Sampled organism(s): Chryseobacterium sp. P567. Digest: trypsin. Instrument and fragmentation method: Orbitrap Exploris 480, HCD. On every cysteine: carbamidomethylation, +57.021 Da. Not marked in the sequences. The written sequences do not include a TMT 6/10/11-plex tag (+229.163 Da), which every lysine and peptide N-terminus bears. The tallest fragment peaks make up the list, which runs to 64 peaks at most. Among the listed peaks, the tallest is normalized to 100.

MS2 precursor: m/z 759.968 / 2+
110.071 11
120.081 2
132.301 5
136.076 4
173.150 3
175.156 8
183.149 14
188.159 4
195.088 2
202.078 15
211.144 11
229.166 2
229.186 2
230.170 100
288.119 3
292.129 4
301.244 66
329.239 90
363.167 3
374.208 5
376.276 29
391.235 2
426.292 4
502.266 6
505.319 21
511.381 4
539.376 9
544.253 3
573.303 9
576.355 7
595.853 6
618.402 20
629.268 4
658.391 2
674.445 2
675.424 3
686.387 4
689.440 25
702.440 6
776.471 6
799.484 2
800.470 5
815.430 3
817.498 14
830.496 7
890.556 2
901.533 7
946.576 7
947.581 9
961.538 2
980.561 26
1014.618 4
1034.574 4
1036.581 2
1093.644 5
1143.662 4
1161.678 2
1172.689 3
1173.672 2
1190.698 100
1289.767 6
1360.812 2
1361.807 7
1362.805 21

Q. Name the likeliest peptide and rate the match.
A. VPIYQALEK [99%]

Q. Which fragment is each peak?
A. 136.076 immonium Y | 183.149 internal PI-CO | 211.144 internal PI | 230.170 tag ion | 292.129 internal YQ | 301.244 a1+ | 329.239 b1+ | 363.167 internal YQA | 374.208 internal PIY | 376.276 y1+ | 426.292 b2+ | 502.266 internal PIYQ | 505.319 y2+ | 511.381 a3+ | 539.376 b3+ | 573.303 internal PIYQA | 595.853 y8++ | 618.402 y3+ | 674.445 a4+ | 686.387 internal PIYQAL | 689.440 y4+ | 702.440 b4+ | 799.484 y5-H2O+ | 800.470 y5-NH3+ | 817.498 y5+ | 830.496 b5+ | 901.533 b6+ | 980.561 y6+ | 1014.618 b7+ | 1093.644 y7+ | 1143.662 b8+ | 1172.689 y8-H2O+ | 1173.672 y8-NH3+ | 1190.698 y8+

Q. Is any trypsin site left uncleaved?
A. None were missed.

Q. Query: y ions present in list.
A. y1, y2, y3, y4, y5, y6, y7 and y8.

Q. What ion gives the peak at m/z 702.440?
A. Peak m/z 702.440 -> b4+: the first 4 residues (VPIY), charge 1+.